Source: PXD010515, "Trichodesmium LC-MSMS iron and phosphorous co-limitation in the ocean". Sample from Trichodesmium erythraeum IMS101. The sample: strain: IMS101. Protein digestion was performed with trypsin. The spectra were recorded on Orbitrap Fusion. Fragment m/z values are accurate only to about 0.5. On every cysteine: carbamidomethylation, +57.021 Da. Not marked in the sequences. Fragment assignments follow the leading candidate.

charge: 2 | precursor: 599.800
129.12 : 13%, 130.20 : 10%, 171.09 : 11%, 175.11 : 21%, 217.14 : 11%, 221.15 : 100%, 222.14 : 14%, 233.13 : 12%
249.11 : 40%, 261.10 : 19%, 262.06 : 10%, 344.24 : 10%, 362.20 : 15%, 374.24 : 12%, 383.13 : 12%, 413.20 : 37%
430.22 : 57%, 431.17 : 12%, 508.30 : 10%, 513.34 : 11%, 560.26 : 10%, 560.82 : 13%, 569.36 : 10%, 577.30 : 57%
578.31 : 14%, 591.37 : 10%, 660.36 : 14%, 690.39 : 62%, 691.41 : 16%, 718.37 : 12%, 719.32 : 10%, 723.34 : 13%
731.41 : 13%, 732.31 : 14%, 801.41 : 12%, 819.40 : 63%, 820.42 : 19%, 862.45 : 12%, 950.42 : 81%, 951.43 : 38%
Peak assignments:
175.11  y1 +R
430.22  y4 +PAS
577.30  y5 +F
690.39  y6 +L
819.40  y7 +E
950.42  y8 +M
249.11  b2 +TF
413.20  y4-NH3
560.26  y5-NH3
801.41  y7-H2O
362.20  b3-H2O
221.15  a2
431.17  y4 13C
578.31  y5 13C
691.41  y6 13C
820.42  y7 13C
951.43  y8 13C
Best match: TFMELFPASR
Chance of being right: 99%
Intensity explained: 70%; Organism: Trichodesmium erythraeum